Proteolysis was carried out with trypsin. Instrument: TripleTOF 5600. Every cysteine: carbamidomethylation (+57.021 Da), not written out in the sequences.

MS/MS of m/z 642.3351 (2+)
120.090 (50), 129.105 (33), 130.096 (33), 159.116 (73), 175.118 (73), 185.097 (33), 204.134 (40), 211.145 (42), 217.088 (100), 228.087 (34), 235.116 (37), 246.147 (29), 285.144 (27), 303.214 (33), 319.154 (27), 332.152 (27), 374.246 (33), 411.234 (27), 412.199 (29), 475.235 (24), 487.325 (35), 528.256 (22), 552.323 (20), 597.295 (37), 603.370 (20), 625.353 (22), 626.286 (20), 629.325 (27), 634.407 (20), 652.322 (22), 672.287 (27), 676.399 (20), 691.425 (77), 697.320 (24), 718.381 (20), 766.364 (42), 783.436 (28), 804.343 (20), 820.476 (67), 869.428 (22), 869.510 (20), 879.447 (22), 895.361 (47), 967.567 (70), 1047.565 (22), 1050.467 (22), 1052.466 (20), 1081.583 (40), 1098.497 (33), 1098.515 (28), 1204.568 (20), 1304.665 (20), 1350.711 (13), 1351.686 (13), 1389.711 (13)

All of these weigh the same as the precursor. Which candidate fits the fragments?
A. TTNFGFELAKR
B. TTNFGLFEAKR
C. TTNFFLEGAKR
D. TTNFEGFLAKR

Answer: D
Series b and y, matched ions: 5 for A, 5 for B, 5 for C and 7 for D.

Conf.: 0.99
Peak annotations:
| m/z | ion |
|---|---|
| 175.118 | y1 |
| 303.214 | y2 |
| 374.246 | y3 |
| 634.407 | y5 |
| 691.425 | y6 |
| 820.476 | y7 |
| 1081.583 | y9 |